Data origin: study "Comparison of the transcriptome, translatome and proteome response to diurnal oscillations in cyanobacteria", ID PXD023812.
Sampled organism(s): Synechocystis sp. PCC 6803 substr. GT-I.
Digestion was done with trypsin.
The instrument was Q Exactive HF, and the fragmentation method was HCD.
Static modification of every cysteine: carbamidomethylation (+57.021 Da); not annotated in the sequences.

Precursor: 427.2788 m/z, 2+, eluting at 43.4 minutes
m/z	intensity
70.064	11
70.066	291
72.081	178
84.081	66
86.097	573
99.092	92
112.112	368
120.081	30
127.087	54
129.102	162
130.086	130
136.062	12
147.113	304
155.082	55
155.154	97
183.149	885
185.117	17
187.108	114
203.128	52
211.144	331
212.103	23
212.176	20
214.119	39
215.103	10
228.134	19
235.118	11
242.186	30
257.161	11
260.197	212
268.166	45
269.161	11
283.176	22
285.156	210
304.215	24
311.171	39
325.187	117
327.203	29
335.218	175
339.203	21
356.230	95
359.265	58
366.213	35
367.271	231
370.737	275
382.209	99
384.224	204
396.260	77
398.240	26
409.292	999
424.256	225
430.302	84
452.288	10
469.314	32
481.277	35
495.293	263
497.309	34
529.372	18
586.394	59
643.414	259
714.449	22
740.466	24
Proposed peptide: (+26.02)-LAGGVAVIK 90%
Theoretical neutral mass: 852.5433 Da | Precursor error: -0.3 ppm | Matched intensity: 59% | Bonds covered: 8 of 8 | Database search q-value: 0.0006
What each peak is: 183.149: a2, 86.097: Imm-L/I, 112.112: a1, 211.144: b2, 147.113: y1, 495.293: b6, 643.414: y7, 424.256: b5, 260.197: y2, 285.156: int(AGGV), 72.081: Imm-V, 129.102: y1-H2O, 130.086: y1-NH3, 325.187: b4, 430.302: y4, 396.260: a5, 84.081: Imm-K-NH3, 586.394: y6, 359.265: y3, 268.166: b3, 214.119: int(GGV), 242.186: y2-H2O, 327.203: int(GVAV), 714.449: y8, 228.134: int(GVA), 529.372: y5